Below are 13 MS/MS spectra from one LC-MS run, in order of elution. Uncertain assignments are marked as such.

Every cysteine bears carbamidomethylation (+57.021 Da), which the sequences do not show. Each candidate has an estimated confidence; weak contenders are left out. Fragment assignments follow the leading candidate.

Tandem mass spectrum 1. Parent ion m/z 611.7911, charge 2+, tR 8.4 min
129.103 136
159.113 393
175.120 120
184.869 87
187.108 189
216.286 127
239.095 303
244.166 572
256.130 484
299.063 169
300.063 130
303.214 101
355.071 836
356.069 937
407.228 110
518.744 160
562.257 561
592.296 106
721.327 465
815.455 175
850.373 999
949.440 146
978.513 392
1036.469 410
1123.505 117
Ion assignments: {"y1+": 175.120, "y2+": 303.214, "y4+": 592.296, "y5+": 721.327, "y6+": 850.373, "y7+": 949.440, "y8+": 1036.469, "y8++": 518.744, "y9+": 1123.505, "y9++": 562.257, "b2+": 187.108, "b3-H2O+": 256.130, "a2+": 159.113}
Sequence: VSSVEECQ[Deamidated]KR
Estimated confidence: near certain, 99%
Mods: deamidation on Q8
Intensity explained: 52%
Neutral mass: 1221.568 Da

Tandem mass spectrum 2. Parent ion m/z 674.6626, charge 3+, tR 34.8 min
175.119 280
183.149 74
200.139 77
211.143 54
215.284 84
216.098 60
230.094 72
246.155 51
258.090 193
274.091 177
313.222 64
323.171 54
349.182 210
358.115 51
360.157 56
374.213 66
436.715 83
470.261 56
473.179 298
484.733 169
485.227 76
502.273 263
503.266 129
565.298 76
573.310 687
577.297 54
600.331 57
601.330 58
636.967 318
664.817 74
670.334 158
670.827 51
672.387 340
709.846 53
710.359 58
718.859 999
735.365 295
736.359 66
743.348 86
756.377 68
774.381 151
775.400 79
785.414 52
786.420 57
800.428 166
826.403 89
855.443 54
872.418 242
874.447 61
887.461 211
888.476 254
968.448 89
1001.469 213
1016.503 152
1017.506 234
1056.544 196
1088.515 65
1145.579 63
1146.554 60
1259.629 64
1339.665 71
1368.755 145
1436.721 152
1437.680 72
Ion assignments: {"y1+": 175.119, "y3+": 349.182, "y5+": 577.297, "y7+": 735.365, "y8+": 872.418, "y8++": 436.715, "y9+": 1001.469, "y12+": 1339.665, "y12++": 670.334, "y13+": 1436.721, "y13++": 718.859, "y15++": 826.403, "y17+++": 636.967, "b2+": 211.143, "y13-H2O++": 709.846, "y13-NH3++": 710.359, "y14-NH3++": 774.381, "a2+": 183.149, "internal-QPP": 323.171, "internal-PCSQ": 473.179, "internal-PPQIE": 565.298}
Sequence: IPCSQPPQIEHGTIN[Deamidated]SSR
Estimated confidence: near certain, 98%
Mods: deamidation on N15
Intensity explained: 43%
Neutral mass: 2020.966 Da

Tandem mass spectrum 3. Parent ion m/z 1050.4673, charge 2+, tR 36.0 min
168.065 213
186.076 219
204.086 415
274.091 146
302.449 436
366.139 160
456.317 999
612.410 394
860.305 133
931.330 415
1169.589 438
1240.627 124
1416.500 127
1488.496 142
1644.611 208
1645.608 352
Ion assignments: {"y4+": 456.317, "y6+": 612.410, "y11+": 1169.589, "y12+": 1240.627, "b7+": 860.305, "b8+": 931.330, "b15+": 1644.611, "b15+ isotope": 1645.608}
Sequence: EVSSCHCAPCQGN[Deamidated]GVPVLK
Estimated confidence: toss-up, 55%
Neutral mass: 2098.920 Da

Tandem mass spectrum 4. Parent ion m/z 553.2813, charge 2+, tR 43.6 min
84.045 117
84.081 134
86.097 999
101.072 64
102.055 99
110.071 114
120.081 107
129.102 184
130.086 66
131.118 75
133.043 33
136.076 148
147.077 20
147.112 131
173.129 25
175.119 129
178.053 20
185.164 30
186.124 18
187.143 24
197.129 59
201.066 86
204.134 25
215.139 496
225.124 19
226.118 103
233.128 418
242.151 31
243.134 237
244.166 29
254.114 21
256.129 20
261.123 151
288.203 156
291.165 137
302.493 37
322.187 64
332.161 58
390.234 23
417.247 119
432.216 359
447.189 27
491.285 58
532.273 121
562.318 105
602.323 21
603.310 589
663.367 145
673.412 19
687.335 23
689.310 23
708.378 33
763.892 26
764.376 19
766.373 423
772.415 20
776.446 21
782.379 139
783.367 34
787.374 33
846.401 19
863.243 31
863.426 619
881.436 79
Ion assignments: {"y1+": 175.119, "y2+": 288.203, "y3+": 417.247, "y4+": 532.273, "y5+": 603.310, "y6+": 766.373, "y7+": 863.426, "y7++": 432.216, "b2+": 243.134, "b6+": 689.310, "y7-NH3+": 846.401, "b2-H2O+": 225.124, "a2+": 215.139, "internal-PY-CO": 233.128, "internal-PY": 261.123, "internal-PYA": 332.161, "internal-PYAD": 447.189, "imm. E-H2O": 84.045, "imm. L/I": 86.097, "imm. E": 102.055, "imm. Y": 136.076}
Sequence: LEPYADQ[Deamidated]LR
Estimated confidence: near certain, 99%
Mods: deamidation on Q7
Intensity explained: 68%
Neutral mass: 1104.548 Da

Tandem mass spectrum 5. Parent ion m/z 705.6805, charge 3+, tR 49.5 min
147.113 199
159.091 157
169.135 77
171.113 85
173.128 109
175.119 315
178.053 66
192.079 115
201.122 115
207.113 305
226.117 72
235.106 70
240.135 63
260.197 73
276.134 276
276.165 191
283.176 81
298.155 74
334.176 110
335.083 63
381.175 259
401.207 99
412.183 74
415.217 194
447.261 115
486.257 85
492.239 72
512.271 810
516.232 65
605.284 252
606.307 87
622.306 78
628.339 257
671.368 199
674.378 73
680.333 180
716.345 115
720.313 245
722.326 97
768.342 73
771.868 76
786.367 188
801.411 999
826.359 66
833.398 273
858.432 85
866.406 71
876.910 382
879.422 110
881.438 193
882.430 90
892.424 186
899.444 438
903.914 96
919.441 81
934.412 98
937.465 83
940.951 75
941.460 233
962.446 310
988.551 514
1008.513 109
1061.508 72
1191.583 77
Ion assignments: {"y1+": 175.119, "y2+": 276.165, "y5+": 605.284, "y7+": 801.411, "y7++": 401.207, "y14++": 833.398, "y15++": 876.910, "y16++": 940.951, "b2+": 235.106, "y4-H2O+": 516.232, "b7-NH3+": 826.359, "b17-NH3++": 962.446, "a2+": 207.113}
Sequence: AYKSELEEQLTPVAEETR with a sodium ion in place of a proton (+21.982 Da) (unlocalised)
Estimated confidence: toss-up, 40%
Neutral mass: 2114.020 Da

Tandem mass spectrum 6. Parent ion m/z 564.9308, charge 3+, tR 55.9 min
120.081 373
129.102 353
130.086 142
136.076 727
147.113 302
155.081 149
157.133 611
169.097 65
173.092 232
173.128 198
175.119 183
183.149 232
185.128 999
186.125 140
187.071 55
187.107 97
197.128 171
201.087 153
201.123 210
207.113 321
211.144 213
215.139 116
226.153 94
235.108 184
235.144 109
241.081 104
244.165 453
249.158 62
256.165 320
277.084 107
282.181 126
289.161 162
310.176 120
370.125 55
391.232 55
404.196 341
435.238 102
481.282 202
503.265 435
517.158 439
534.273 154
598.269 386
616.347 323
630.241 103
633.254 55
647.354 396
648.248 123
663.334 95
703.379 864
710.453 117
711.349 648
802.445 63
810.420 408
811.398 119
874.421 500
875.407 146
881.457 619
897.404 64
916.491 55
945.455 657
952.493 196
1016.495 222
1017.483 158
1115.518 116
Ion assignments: {"y1+": 147.113, "y2+": 244.165, "y3+": 404.196, "y4+": 503.265, "y5+": 616.347, "y6+": 703.379, "y7+": 802.445, "y8+": 916.491, "b5+": 648.248, "y1-H2O+": 129.102, "y1-NH3+": 130.086, "y2-H2O+": 226.153, "b2-H2O+": 241.081, "b3-H2O+": 370.125, "b4-H2O+": 517.158, "b5-H2O+": 630.241}
Sequence: EEEM[Oxidation]LENVSLVCPK
Estimated confidence: near certain, 99%
Mods: oxidation on M4
Intensity explained: 26%
Neutral mass: 1691.771 Da

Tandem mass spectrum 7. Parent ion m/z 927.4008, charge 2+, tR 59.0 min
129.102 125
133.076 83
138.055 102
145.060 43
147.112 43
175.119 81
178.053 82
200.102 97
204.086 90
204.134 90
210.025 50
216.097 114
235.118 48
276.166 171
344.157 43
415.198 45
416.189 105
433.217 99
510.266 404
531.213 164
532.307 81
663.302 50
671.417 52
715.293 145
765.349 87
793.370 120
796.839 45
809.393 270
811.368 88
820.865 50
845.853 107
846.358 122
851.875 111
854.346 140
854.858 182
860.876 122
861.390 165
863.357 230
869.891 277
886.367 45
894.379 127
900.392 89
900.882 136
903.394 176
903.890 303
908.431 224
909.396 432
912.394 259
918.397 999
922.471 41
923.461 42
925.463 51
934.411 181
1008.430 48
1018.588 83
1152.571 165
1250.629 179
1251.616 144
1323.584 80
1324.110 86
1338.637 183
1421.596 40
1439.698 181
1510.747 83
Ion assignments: {"y1+": 147.112, "y2+": 204.134, "y6+": 532.307, "y8+": 846.358, "y12+": 1323.584, "y16++": 869.891, "b4+": 416.189, "b5+": 531.213, "b9+": 1008.430, "b16++": 854.346, "y1-H2O+": 129.102, "y13-NH3+": 1421.596, "y16-H2O++": 860.876, "b8-NH3+": 863.357, "p-H2O++": 918.397, "internal-GSA": 216.097}
Sequence: DSGRDYVSQFEGSALGK + a calcium ion in place of two protons (+37.947 Da) (site open)
Estimated confidence: toss-up, 40%
Neutral mass: 1852.787 Da

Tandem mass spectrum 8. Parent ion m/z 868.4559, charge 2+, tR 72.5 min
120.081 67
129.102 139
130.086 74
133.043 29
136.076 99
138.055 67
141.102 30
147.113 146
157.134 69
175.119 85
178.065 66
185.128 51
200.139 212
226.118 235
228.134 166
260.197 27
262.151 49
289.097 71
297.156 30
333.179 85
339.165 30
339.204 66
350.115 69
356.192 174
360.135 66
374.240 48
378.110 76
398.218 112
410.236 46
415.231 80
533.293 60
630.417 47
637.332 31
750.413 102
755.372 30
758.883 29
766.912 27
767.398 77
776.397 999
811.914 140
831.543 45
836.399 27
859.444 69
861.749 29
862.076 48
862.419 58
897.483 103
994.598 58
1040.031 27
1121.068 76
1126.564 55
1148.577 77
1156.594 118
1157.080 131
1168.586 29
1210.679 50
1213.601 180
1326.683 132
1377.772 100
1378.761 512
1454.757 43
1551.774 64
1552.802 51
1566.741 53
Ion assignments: {"y1+": 147.113, "y3+": 333.179, "y5+": 533.293, "y10+": 1126.564, "y11+": 1213.601, "y12+": 1326.683, "y13+": 1454.757, "y14+": 1551.774, "y14++": 776.397, "y15++": 811.914, "b2+": 185.128, "b4+": 410.236, "b8+": 862.419, "y1-H2O+": 129.102, "y1-NH3+": 130.086, "y14-H2O++": 767.398, "a2+": 157.134, "p-H2O++": 859.444, "internal-APQ": 297.156, "internal-PQL": 339.204}
Sequence: IAPQLSTEELVSLGEK plus a sodium ion in place of a proton (+21.982 Da), site not determined
Estimated confidence: very likely, 90%
Neutral mass: 1734.897 Da

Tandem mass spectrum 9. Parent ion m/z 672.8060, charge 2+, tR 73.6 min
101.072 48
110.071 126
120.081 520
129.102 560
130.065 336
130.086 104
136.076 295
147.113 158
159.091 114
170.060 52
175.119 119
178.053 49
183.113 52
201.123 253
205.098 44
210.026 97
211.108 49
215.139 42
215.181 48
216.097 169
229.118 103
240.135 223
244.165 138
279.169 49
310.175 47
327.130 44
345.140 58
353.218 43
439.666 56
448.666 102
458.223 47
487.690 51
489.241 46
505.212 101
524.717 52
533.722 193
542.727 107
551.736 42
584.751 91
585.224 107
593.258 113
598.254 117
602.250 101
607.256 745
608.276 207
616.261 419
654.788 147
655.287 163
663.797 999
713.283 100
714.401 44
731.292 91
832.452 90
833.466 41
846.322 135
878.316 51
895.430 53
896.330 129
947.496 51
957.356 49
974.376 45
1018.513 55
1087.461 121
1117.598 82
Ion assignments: {"y2+": 279.169, "y5+": 602.250, "y6+": 731.292, "y7+": 846.322, "y8+": 974.376, "y9+": 1087.461, "y10++": 608.276, "b7+": 896.330, "b7++": 448.666, "b8++": 505.212, "b9++": 533.722, "b10++": 607.256, "y6-H2O+": 713.283, "y8-NH3+": 957.356, "b2-H2O+": 240.135, "b3-H2O+": 353.218, "b7-H2O+": 878.316, "b7-H2O++": 439.666, "b9-H2O++": 524.717, "b10-H2O++": 598.254, "p-H2O++": 663.797, "imm. F": 120.081}
Sequence: EKLQDEDLGFL + a potassium ion in place of a proton (+37.956 Da) (site open)
Estimated confidence: very likely, 90%
Neutral mass: 1343.597 Da

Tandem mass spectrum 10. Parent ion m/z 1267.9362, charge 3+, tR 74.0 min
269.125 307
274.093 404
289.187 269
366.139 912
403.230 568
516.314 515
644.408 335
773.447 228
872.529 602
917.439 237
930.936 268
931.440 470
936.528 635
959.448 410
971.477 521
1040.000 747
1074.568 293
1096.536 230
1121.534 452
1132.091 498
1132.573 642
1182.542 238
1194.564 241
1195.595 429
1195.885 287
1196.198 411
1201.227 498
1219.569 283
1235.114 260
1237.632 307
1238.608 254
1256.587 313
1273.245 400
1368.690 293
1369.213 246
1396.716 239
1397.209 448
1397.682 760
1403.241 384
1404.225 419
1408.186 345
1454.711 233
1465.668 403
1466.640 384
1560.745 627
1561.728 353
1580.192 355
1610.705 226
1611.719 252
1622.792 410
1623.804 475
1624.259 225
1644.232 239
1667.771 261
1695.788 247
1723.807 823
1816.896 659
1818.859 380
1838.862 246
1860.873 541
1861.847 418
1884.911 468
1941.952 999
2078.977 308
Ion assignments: no ion series assigned
Sequence: no reliable match
Neutral mass: 3800.787 Da

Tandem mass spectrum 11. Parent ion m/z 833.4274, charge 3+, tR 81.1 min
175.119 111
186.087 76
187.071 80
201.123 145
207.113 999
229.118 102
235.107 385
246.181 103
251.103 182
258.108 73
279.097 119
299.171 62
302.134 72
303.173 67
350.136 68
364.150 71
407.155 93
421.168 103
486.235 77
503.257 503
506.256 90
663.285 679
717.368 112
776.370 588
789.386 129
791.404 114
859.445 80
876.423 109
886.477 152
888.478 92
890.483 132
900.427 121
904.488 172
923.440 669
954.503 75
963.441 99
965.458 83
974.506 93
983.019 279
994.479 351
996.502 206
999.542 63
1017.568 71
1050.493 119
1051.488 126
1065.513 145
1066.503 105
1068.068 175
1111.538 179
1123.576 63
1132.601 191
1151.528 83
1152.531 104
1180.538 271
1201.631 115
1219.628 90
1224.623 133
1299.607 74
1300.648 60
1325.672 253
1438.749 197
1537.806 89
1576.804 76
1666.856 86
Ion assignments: {"y2+": 246.181, "y7+": 859.445, "y8+": 996.502, "y9+": 1111.538, "y10+": 1224.623, "y11+": 1325.672, "y12+": 1438.749, "y13+": 1537.806, "y14+": 1666.856, "y15++": 890.483, "y16++": 954.503, "y17++": 983.019, "y19++": 1068.068, "y20++": 1132.601, "b2+": 235.107, "b3+": 364.150, "b4+": 421.168, "y17-NH3++": 974.506, "y20-H2O++": 1123.576, "a2+": 207.113, "internal-LGQ": 299.171}
Sequence: SFEGLGQLEVLTLDHNQ[Deamidated]LQEVK
Estimated confidence: toss-up, 40%
Also possible: SFEGLGQLEVLTLDHNQLQ[Deamidated]EVK - long shot, 35%; SFEGLGQLEVLTLDHN[Deamidated]QLQEVK - long shot, 25%
Neutral mass: 2497.260 Da

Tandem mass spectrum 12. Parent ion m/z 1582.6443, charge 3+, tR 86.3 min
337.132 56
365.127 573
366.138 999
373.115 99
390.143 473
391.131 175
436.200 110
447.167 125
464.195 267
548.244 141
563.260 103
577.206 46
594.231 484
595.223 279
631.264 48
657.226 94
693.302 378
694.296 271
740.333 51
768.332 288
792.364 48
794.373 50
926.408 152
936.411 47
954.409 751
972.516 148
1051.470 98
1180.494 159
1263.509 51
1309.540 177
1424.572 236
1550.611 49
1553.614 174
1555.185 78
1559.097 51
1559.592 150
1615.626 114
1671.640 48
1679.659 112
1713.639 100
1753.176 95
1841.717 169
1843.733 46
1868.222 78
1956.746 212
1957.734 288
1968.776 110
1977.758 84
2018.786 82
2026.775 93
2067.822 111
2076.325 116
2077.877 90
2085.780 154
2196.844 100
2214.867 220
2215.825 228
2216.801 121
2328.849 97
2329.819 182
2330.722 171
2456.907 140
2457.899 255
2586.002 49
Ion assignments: {"y3+": 390.143, "y4+": 447.167, "y5+": 594.231, "y6+": 693.302, "y7+": 792.364, "b5+": 631.264, "b6+": 768.332, "b7+": 954.409, "b8+": 1051.470, "b9+": 1180.494, "b10+": 1309.540, "b11+": 1424.572, "b12+": 1553.614, "b13+": 1713.639, "b14+": 1841.717, "b15+": 1956.746, "b16+": 2085.780, "b18+": 2329.819, "b19+": 2457.899, "b20+": 2586.002, "b24++": 1559.097, "b25++": 1615.626, "b27++": 1679.659, "b28++": 1753.176, "b30++": 1868.222, "b33++": 2026.775, "b34++": 2076.325, "y3-NH3+": 373.115, "y5-NH3+": 577.206, "b7-H2O+": 936.411, "b17-H2O+": 2196.844, "b32-NH3++": 1968.776, "b34-NH3++": 2067.822, "a6+": 740.333, "a7+": 926.408, "internal-FGC": 365.127, "internal-VFGC": 464.195, "b24++ isotope": 1559.592, "b15+ isotope": 1957.734}
Sequence: DTWVEHWPEEDECQDEEN[Deamidated]QKQCQDLGAFTESMVVFGCPN via the M+1 peak
Estimated confidence: very likely, 90%
Mods: deamidation on N18
Intensity explained: 65%
Neutral mass: 4744.911 Da (M+1 peak)

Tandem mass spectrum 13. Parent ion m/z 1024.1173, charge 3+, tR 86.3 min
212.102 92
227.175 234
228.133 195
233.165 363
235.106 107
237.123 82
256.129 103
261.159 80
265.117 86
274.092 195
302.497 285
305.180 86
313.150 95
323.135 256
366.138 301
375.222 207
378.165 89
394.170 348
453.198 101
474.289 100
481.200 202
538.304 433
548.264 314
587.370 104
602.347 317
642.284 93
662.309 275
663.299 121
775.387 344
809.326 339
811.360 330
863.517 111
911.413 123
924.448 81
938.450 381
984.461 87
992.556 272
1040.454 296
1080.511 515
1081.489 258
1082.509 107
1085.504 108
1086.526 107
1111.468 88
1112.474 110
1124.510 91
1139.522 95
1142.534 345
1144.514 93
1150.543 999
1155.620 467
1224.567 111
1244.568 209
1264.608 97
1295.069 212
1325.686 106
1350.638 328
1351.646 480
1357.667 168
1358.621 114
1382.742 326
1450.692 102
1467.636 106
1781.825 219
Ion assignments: {"y3+": 305.180, "y6+": 548.264, "y7+": 662.309, "y8+": 775.387, "y9+": 938.450, "y10+": 1085.504, "y11+": 1142.534, "y13+": 1358.621, "b2+": 265.117, "b5+": 642.284, "y11-H2O+": 1124.510, "a2+": 237.123}
Sequence: YTTFEYPN[Deamidated]TISFSCN[Deamidated]TGFYLNGADSAK
Estimated confidence: toss-up, 50%
Also possible: YTTFEYPNTISFSCN[Deamidated]TGFYLNGADSAK via the M+1 peak - long shot, 30%
Neutral mass: 3069.330 Da

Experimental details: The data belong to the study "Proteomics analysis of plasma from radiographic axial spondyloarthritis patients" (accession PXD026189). Material from Homo sapiens was analysed. Plasma proteomics of biologic-naive axial spondyloarthritis patients before and during treatment with the TNF inhibitor adalimumab, sampled at baseline, day 3-5, week 2 and week 14. Patients were classified as responders or non-responders by ASAS20 at week 14 to find markers of treatment effect and response. Sample details: material: depleted plasma; treatment: adalimumab; clinical group: axial spondyloarthritis, responder. Enzymatic digestion was performed using trypsin. Source instrument: Q Exactive HF.